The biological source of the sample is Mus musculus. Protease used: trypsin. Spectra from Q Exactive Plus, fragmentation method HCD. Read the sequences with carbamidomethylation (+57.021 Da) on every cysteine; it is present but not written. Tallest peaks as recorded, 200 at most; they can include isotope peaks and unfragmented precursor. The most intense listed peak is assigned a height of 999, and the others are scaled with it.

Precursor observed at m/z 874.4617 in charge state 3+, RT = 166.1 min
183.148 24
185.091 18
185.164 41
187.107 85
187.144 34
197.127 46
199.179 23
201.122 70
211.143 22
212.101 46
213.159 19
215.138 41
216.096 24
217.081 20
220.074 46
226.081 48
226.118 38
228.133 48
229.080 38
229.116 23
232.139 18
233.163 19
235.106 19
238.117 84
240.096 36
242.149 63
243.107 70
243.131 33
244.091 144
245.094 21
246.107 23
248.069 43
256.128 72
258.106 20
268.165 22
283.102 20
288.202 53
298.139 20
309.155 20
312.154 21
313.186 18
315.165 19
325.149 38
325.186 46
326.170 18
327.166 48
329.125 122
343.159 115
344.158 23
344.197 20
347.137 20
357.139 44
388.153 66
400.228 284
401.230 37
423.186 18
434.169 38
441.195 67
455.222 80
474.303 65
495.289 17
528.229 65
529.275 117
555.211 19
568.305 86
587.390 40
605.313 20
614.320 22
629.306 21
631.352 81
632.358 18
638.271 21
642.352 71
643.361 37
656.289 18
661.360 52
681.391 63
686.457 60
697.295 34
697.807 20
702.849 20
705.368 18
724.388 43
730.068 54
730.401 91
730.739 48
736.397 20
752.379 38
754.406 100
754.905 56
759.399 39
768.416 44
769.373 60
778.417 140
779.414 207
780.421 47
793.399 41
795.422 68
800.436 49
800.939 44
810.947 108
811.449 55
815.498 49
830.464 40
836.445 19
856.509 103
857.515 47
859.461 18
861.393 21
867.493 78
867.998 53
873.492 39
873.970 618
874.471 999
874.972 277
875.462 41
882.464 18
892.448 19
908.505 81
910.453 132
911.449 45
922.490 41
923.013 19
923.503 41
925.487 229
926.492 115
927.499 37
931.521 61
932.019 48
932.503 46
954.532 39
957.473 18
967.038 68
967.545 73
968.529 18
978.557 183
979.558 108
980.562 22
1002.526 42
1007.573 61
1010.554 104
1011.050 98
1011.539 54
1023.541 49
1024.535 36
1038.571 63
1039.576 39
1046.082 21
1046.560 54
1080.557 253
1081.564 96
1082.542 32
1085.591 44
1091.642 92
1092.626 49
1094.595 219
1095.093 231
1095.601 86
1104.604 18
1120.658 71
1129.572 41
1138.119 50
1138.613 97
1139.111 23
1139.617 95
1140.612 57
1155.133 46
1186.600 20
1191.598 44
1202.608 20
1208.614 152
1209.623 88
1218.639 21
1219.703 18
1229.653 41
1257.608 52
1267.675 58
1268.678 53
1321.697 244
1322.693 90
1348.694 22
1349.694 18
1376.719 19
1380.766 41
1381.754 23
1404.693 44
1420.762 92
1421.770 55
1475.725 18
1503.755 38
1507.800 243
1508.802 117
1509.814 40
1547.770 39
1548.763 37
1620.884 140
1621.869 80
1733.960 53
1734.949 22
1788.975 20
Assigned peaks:
y4 400.228
y10 1080.557
y12 1321.697
y14 1507.800
y21^2 M+1 1095.093
y21^2 1094.595
y7 779.414
y11 1208.614
y15 1620.884
y8 910.453
b3-H2O 329.125
y5 529.275
y14 M+1 1508.802
internal SPAS 343.159
y15^2 810.947
y19^2 1010.554
y14^2 754.406
y19^2 M+1 1011.050
y22^2 M+1 1138.613
y10 M+1 1081.564
y13 1420.762
y12 M+1 1322.693
y11 M+1 1209.623
y21^2 M+2 1095.601
internal PASAQL 568.305
b2 187.107
internal SPA-H2O 238.117
internal PASAQ 455.222
y16^2 867.493
y18^2 M+1 967.545
internal SPA 256.128
y6 642.352
internal LS 201.122
y18^2 967.038
internal QL 242.149
y17^2 931.521
y14^2 M+1 754.905
y13 M+1 1421.770
y15^2 M+1 811.449
y16 1733.960
y16^2 M+1 867.998
y12^2 661.360
y22^2 1138.119
y9 1023.541
internal PASA 327.166
y17^2 M+1 932.019
y7 M+1 780.421
internal SC-CO 220.074
y8 M+1 911.449
y21-H2O^2 1085.591
y11-NH3 1191.598
internal SC 248.069
internal VL-CO 185.164
internal LE-CO 215.138
y14 M+2 1509.814
internal PAG 226.118
b4 434.169
y4 M+1 401.230
internal LE 243.131
y22^2 M+2 1139.111
y16 M+1 1734.949
y20^2 1046.082
internal EPA 298.139
b23-H2O^2 1186.600
b3 347.137
y8-H2O 892.448
internal VL 213.159
y17-NH3^2 923.013
internal AQL 313.186
internal SP 185.091
y2 232.139
ID: VSCSPASAQLLSVLQGLMHLEPAGR
Probability correct: 0.90
Runners-up: none
PTMs: only the fixed ones | Formula: C112H189N33O35S2 | Protein match: Inverted formin-2 (Inf2, Q0GNC1) | Taxon: Mus musculus | Precursor neutral mass: 2620.363 Da | Order not fixed by the main ion series: V1-S2, P22-A23, G24-R25
Probable co-eluting peptide: GAWSNVLRGMGGAFVLVLYDEIKK (3+), giving y5 632.358, y6 795.422, y7 908.505, y8 1007.573, y9 1120.658, b13 1257.608, b15 1503.755